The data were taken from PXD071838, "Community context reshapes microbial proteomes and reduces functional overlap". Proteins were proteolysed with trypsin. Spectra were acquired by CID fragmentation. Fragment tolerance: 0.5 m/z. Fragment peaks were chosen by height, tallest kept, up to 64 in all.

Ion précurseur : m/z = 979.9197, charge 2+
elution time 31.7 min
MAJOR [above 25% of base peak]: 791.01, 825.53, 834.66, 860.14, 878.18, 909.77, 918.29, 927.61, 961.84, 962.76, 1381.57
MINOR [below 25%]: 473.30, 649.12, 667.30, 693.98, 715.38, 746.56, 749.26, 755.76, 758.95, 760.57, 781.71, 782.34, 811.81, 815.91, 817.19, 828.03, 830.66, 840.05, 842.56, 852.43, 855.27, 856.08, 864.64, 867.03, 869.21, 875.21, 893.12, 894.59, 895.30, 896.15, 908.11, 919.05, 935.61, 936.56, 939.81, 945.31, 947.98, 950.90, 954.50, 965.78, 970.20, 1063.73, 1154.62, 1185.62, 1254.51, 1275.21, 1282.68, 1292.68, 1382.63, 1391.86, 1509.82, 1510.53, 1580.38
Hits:
1. M[Oxidation]M[Oxidation]DSAVNDKEEVGAASSVS [confident, 99%]
Molecular formula: C76H127N21O35S2; Error: +0.2 ppm; Matched intensity: 21%; Backbone bonds with an ion: 9 of 18; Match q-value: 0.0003; From protein: Uncharacterized protein (SAMN02745229_03535, A0A1M6DIE7); Position in protein: 52-70; Taxon: Butyrivibrio fibrisolvens; Measured neutral mass: 1957.825 Da; Order taken from the database: M1-A5, N7-D8, G13-A14, S17-S19
Annotation: b6 = 667.30, b15(2+) = 791.01, b16(2+) = 834.66, y10 = 935.61, y11 = 1063.73, b11 = 1282.68, y13 = 1292.68, b12 = 1381.57, b12 iso1 = 1382.63, y14 = 1391.86, b14 = 1509.82